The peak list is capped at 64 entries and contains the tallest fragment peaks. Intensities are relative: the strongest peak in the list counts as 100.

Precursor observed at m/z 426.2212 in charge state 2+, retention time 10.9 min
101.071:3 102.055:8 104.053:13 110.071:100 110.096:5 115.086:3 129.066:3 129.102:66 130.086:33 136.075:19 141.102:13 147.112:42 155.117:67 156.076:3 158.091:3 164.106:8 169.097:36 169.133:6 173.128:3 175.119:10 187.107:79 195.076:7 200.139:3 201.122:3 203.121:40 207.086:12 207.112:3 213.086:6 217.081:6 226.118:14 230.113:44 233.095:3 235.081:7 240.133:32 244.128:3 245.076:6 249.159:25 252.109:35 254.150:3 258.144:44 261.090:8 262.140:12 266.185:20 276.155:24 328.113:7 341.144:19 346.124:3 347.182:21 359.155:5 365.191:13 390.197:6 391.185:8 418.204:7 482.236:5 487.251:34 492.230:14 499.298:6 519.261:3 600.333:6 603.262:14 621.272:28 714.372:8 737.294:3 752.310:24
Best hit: HNLPGADK
Conf.: 99%
Cleavages seen: 7 of 7
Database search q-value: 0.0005
Observed mass: 850.428 Da
Fragment assignments: 110.07: imm. H; 129.10: y1-H2O; 147.11: y1; 252.11: b2; 487.25: y5; 130.09: y1-NH3; 347.18: b3-H2O; 341.14: internal PGAD; 226.12: internal PGA; 365.19: b3; 262.14: y2; 714.37: y7; 235.08: b2-NH3; 390.20: y4; 600.33: y6; 519.26: b5; 244.13: y5++

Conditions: The proteins underwent trypsin digestion. Acquisition was done on Q Exactive.